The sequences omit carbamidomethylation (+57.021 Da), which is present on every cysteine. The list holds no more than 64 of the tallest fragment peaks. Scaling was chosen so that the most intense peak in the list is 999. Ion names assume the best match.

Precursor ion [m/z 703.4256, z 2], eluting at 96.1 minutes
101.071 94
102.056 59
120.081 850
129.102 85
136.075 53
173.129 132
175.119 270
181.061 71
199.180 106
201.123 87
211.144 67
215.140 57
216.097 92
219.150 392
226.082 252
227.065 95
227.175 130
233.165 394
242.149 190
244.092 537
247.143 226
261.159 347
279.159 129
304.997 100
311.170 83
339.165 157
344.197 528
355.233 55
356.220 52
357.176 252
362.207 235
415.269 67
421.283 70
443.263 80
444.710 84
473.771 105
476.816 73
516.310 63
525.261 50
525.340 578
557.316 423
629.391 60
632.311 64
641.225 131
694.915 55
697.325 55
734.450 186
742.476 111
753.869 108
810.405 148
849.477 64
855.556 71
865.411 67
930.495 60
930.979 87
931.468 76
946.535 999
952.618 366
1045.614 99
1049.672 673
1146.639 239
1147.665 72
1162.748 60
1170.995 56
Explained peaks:
101.071	a1
175.119	y1
216.097	a2
226.082	b2-H2O
227.065	b2-NH3
244.092	b2
339.165	b3-H2O
357.176	b3
476.816	y8^2
516.310	y4
525.340	y9^2
629.391	y5
694.915	precursor-NH3^2
742.476	y6
855.556	y7
952.618	y8
1049.672	y9
1162.748	y10
Leading candidate: QDIPPLLLILDR
Probability correct: 0.99
Mods: none; Molecular formula: C65H112N16O18; Share of listed intensity explained: 33%; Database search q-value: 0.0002; Precursor neutral mass: 1404.837 Da; Residues the ladder does not order: Q1-D2, I9-D11

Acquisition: The protease used was trypsin. The fragmentation method was HCD, and the measurements were made on Q Exactive HF-X.